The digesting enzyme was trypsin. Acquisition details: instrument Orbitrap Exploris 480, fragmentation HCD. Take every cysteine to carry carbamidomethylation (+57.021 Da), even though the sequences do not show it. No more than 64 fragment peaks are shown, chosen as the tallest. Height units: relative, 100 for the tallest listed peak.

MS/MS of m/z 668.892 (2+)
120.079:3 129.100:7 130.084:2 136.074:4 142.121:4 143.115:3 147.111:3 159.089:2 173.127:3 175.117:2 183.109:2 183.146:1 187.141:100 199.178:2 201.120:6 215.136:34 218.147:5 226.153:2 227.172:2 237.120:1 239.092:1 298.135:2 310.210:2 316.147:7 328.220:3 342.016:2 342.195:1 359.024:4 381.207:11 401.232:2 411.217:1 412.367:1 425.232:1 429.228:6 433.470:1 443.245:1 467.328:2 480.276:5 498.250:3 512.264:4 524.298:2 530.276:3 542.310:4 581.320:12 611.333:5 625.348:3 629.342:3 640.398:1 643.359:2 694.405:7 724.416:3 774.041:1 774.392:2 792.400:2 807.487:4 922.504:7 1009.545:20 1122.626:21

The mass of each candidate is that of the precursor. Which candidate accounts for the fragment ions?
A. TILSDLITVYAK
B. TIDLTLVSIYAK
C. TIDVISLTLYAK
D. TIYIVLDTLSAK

A, namely TILSDLITVYAK.

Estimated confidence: 99%
Annotated peaks:
187.14 → a2
215.14 → b2
1122.63 → y10
1009.55 → y9
581.32 → y5
381.21 → y3
316.15 → int. LSD
694.41 → y6
129.10 → y1-H2O
429.23 → int. ILSD
201.12 → y2-NH3
480.28 → y4
218.15 → y2
512.26 → b5-H2O
136.07 → immonium Y
807.49 → y7
625.35 → b6-H2O
328.22 → b3
530.28 → b5
147.11 → y1
643.36 → b6
298.14 → int. LSD-H2O
199.18 → int. IL-CO
227.17 → int. IL
310.21 → b3-H2O
130.08 → y1-NH3
443.25 → int. DLIT